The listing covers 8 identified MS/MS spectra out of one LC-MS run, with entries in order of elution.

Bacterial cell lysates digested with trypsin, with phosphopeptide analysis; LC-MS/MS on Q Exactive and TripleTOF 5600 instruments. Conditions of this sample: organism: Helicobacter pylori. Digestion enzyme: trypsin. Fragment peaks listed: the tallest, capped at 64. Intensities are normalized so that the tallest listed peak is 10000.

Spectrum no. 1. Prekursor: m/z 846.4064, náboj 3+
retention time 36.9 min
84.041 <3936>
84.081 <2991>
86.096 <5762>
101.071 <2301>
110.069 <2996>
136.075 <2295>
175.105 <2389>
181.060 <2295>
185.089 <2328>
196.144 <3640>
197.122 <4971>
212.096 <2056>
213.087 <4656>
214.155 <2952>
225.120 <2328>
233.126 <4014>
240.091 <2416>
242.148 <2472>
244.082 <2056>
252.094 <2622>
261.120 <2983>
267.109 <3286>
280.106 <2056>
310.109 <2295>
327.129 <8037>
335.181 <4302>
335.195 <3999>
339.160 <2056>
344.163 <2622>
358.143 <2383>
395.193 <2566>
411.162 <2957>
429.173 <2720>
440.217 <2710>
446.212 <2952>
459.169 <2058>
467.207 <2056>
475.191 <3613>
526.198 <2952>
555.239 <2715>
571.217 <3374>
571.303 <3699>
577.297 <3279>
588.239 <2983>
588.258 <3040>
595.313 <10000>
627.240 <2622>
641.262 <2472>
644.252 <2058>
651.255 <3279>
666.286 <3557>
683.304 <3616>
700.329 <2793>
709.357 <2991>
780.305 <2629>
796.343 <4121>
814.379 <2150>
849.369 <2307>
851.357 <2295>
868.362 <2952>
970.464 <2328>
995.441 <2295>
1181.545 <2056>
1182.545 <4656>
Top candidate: QLNANENTQITQPDNFNPYTSK
Estimated probability: 0.90
Formula: C108H165N31O40
Calculated mass: 2536.1830 Da
Share of listed intensity explained: 36%
Residues whose order the peaks leave open: Q1-L2, N3-Q12, P13-D14, N15-F16, P18-Y19, T20-K22
Annotated peaks: 595.313 y5; 327.129 internal PDN; 86.096 imm(L/I); 1182.545 y10; 335.195 y3; 577.297 y5-H2O; 84.081 imm(K-NH3); 709.357 y6; 588.239 internal PDNFN; 214.155 a2; 429.173 internal NANE; 344.163 internal NTQ; 242.148 b2; 358.143 internal NEN; 225.120 b2-NH3; 970.464 y8; 101.071 a1; 136.075 imm(Y); 995.441 b9-H2O; 339.160 b3-NH3

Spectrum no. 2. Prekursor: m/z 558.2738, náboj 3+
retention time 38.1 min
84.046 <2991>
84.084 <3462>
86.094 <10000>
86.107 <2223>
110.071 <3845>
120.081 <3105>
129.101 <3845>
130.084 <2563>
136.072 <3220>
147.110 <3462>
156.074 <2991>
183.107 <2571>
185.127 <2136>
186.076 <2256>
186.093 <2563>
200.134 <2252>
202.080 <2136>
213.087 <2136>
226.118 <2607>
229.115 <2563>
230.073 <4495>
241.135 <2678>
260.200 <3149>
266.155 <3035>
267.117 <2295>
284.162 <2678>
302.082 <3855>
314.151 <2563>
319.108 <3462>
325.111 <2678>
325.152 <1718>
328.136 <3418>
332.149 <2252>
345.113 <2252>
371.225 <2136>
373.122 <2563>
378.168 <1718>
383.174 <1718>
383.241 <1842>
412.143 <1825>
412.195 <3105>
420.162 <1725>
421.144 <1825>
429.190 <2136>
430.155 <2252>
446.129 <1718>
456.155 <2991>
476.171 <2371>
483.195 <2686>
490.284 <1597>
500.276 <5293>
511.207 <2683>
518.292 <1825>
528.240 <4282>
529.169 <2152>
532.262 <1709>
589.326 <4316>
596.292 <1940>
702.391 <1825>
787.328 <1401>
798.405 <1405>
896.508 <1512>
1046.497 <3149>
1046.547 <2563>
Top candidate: NAGADVVGGDDLAEEIK
Estimated probability: 0.99
Formula: C69H113N19O29
Calculated mass: 1671.7952 Da
Share of listed intensity explained: 38%
Source protein: Large ribosomal subunit protein uL1 (rplA, P56029)
Residues: 90-106
Residues whose order the peaks leave open: N1-A2, G3-A4, G8-D11
Annotated peaks: 86.094 imm(L/I); 500.276 y4-H2O; 589.326 y5; 528.240 b6; 129.101 y1-H2O; 84.084 imm(K-NH3); 147.110 y1; 260.200 y2; 1046.497 y10; 84.046 imm(E-H2O); 511.207 b6-NH3; 130.084 y1-NH3; 186.093 b2; 314.151 b4; 345.113 internal GGDD; 371.225 y3-H2O; 429.190 b5; 412.143 b5-NH3; 518.292 y4; 702.391 y6

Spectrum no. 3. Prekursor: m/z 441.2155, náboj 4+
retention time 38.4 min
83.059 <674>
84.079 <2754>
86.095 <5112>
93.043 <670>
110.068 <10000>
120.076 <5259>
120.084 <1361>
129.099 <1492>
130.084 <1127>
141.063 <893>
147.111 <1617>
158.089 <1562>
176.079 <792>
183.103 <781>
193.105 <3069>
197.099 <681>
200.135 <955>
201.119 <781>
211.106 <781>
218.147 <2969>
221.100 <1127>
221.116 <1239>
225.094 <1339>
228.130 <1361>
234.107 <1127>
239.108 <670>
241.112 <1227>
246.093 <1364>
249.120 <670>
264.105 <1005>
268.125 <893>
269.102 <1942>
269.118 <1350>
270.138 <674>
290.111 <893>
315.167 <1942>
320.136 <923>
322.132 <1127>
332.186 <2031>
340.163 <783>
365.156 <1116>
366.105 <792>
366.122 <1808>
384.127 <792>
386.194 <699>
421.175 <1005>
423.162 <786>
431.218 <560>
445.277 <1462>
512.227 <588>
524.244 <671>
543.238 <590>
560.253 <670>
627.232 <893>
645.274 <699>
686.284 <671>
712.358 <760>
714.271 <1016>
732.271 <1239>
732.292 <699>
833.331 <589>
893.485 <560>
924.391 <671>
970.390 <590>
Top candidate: HMDGFGSHTFSLINAK
Estimated probability: 0.99
Formula: C78H116N22O23S
Calculated mass: 1760.8304 Da
Share of listed intensity explained: 59%
Source protein: Catalase (katA, P77872)
Residues: 192-207
Residues whose order the peaks leave open: H1-M2, G4-S7, F10-L12
Annotated peaks: 110.068 a1; 86.095 imm(L/I); 218.147 y2; 84.079 imm(K-NH3); 332.186 y3; 269.102 b2; 315.167 y3-NH3; 366.122 b3-H2O; 147.111 y1; 158.089 y3-NH3^2; 129.099 y1-H2O; 445.277 y4; 120.084 imm(F); 228.130 internal IN; 225.094 internal SH; 732.271 b7; 241.112 a2; 130.084 y1-NH3; 221.100 internal HT-H2O; 714.271 b7-H2O; 200.135 y2-H2O; 627.232 b6-H2O; 384.127 b3; 201.119 y2-NH3; 197.099 internal SH-CO; 239.108 internal HT; 249.120 internal TF; 970.390 b9; 893.485 y8

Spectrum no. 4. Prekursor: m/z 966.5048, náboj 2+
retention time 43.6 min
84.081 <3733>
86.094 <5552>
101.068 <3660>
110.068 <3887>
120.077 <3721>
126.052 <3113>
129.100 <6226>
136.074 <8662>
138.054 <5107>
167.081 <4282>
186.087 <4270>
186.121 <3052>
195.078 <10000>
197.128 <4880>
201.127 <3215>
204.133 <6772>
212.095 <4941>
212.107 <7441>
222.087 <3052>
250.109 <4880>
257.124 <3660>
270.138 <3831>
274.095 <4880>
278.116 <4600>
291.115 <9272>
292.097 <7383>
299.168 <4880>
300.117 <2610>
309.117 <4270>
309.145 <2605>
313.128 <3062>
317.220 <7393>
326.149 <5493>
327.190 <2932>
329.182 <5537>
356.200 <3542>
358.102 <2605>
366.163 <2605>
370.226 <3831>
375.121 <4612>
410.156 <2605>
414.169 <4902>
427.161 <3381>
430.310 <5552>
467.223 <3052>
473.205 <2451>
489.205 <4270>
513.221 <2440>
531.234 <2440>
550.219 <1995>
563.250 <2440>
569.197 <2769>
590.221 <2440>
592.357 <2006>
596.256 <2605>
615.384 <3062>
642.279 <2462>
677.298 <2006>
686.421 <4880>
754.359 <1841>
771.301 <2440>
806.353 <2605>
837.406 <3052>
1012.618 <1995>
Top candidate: NPNYNSEAVQVASQILGK
Estimated probability: 0.90
Formula: C83H134N24O29
Calculated mass: 1930.9749 Da
Share of listed intensity explained: 34%
Source protein: Outer membrane protein (EC547_01180, A0AB37V0J1)
Residues: 92-109
Residues whose order the peaks leave open: N1-P2, N5-Q14, G17-K18
Annotated peaks: 195.078 b2-NH3; 136.074 imm(Y); 212.107 b2; 317.220 y3; 204.133 y2; 129.100 y1-H2O; 86.094 imm(L/I); 430.310 y4; 329.182 internal SQI; 326.149 b3; 299.168 internal AVQ; 309.117 b3-NH3; 489.205 b4; 84.081 imm(K-NH3); 186.121 y2-H2O

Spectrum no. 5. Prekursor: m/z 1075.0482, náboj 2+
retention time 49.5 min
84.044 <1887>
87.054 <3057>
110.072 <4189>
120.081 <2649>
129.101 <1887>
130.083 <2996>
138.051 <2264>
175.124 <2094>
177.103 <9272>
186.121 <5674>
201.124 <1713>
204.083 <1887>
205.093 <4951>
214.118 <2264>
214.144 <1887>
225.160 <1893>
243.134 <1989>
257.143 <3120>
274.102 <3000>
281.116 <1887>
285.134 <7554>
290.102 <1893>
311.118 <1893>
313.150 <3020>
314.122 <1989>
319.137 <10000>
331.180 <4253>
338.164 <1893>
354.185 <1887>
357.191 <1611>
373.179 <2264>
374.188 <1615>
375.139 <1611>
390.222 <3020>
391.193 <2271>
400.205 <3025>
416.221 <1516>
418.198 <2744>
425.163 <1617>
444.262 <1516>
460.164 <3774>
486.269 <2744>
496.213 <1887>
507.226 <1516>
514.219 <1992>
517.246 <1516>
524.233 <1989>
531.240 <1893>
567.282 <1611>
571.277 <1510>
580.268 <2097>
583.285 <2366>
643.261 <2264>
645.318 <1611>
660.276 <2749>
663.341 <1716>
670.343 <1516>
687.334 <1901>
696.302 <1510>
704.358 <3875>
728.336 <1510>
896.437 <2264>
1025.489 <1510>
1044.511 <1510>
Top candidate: GFNVIGVSIDSEQVHYAWK
Estimated probability: 0.90
Formula: C99H145N25O29
Calculated mass: 2148.0640 Da
Share of listed intensity explained: 35%
Source protein: 26 kDa antigen (AA973_06425, A0A1A9HAC5)
Residues: 67-85
Residues whose order the peaks leave open: G1-F2, I5-V14, Y16-K19
Annotated peaks: 319.137 b3; 177.103 a2; 205.093 b2; 110.072 imm(H); 704.358 y5; 460.164 internal DSEQ; 87.054 imm(N); 130.083 y1-NH3; 418.198 b4; 120.081 imm(F); 687.334 y5-NH3; 84.044 imm(E-H2O); 129.101 y1-H2O; 567.282 y4; 670.343 b7-NH3; 571.277 b6-NH3

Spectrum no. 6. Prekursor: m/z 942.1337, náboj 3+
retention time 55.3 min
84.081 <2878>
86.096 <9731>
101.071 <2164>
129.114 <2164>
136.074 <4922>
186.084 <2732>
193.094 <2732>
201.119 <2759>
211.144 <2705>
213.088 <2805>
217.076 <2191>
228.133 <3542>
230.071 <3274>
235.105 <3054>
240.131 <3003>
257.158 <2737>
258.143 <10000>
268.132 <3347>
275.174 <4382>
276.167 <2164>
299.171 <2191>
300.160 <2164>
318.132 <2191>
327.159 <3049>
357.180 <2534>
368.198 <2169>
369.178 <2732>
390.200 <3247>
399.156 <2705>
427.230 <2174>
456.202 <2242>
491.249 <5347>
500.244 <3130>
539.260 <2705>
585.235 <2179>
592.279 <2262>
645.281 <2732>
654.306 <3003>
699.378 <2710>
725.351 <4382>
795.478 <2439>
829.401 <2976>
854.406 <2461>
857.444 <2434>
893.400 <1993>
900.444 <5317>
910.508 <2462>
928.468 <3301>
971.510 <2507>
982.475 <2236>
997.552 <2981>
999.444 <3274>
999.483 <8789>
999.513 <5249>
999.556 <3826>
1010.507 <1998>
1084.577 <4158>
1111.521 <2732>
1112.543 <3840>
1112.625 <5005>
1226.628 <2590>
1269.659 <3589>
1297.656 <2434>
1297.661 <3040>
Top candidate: NDSDGRLVAAINAVTSETGVEAYTDQK
Estimated probability: 0.99
Formula: C117H190N34O47
Calculated mass: 2823.3523 Da
Share of listed intensity explained: 58%
Source protein: Flagellin A (flaA, P0A0S1)
Residues: 268-294
Residues whose order the peaks leave open: N1-D2, S3-R6, L7-V8, V14-E17, G19-V20, Q26-K27
Annotated peaks: 258.143 y2-NH3; 86.096 imm(L/I); 999.483 b10; 491.249 y4; 136.074 imm(Y); 275.174 y2; 725.351 y6; 1084.577 a11; 1112.543 b11; 1269.659 a13; 228.133 internal IN; 928.468 b9; 230.071 b2; 390.200 y3; 500.244 b10^2; 235.105 internal AY; 654.306 y5; 84.081 imm(K-NH3); 257.158 y2-H2O; 645.281 b6; 1111.521 y10; 1226.628 b12; 357.180 internal GVEA; 854.406 y7; 857.444 b8; 1297.656 b13; 456.202 b9-NH3^2; 982.475 b10-NH3; 299.171 internal AIN; 318.132 internal TSE; 101.071 imm(Q); 129.114 imm(R); 300.160 internal VEA; 1010.507 y9

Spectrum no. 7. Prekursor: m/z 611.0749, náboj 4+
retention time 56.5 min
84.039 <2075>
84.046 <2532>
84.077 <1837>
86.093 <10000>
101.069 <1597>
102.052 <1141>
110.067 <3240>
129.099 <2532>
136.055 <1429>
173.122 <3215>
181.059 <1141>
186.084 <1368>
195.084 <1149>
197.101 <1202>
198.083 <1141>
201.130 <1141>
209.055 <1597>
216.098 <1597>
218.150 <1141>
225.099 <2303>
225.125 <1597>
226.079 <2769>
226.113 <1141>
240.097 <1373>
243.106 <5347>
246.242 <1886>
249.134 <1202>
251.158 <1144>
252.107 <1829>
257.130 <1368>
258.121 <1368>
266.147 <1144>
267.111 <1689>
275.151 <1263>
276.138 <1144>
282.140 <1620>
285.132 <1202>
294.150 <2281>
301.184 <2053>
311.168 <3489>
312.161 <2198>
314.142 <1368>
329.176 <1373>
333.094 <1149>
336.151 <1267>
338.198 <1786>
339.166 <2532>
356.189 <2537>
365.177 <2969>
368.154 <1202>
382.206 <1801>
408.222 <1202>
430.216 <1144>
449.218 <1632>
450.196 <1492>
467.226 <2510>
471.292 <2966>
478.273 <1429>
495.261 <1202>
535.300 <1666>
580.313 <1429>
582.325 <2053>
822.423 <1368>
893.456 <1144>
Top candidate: QNIQLNQALIQSLENAQGLM(ox)AK
Estimated probability: 0.90
Formula: C103H177N31O35S
Calculated mass: 2440.2744 Da
Share of listed intensity explained: 42%
Source protein: Chaperone protein ClpB (clpB, P71404)
Residues: 81-102
Residues whose order the peaks leave open: Q1-N2, Q4-Q17, A21-K22
Annotated peaks: 243.106 b2; 311.168 internal IQS-H2O; 365.177 y3; 471.292 y5-CH4SO; 226.079 b2-NH3; 356.189 b3; 84.046 imm(E-H2O); 129.099 y1-H2O; 339.166 b3-NH3; 467.226 b4-NH3; 225.099 b2-H2O; 301.184 y3-CH4SO; 84.077 imm(K-NH3); 535.300 y5; 101.069 a1; 478.273 y4; 580.313 b5-NH3; 329.176 internal IQS; 314.142 internal NQA; 822.423 b7-NH3; 893.456 b8-NH3; 102.052 imm(E); 201.130 y2-NH3; 218.150 y2

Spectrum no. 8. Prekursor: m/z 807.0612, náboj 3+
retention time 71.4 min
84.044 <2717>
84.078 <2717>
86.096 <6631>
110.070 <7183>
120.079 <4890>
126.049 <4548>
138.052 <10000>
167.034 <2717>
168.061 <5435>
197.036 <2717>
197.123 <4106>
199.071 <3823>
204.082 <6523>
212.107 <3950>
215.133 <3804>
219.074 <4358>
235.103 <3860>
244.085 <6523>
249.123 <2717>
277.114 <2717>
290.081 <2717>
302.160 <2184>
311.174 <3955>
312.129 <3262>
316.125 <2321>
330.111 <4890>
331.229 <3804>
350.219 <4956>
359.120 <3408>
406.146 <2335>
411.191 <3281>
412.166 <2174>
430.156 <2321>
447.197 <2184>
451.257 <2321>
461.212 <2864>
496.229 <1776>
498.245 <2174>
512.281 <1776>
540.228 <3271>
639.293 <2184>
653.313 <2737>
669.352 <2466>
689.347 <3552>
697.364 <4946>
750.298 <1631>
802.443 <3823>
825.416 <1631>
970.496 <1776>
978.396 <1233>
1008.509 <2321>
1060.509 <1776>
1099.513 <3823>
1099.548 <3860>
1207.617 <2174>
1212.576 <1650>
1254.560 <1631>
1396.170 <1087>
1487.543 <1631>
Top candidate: DMTIVHLC(cam)EIFEEINEDALK
Estimated probability: 0.90
Formula: C105H167N25O36S2
Calculated mass: 2418.1447 Da
Share of listed intensity explained: 42%
Residues whose order the peaks leave open: D1-I4, V5-H6, L7-E9, N15-D17, A18-K20
Annotated peaks: 110.070 imm(H); 86.096 imm(L/I); 350.219 internal IVH; 697.364 b6; 120.079 imm(F); 330.111 b3-H2O; 219.074 a2; 802.443 y7; 1099.513 b9; 331.229 y3; 689.347 y6; 359.120 internal NED; 411.191 internal HLC(cam); 540.228 internal HLC(cam)E; 461.212 b4; 84.044 imm(E-H2O); 84.078 imm(K-NH3); 669.352 a6; 430.156 internal NEDA; 1207.617 y10; 1060.509 y9; 1212.576 b10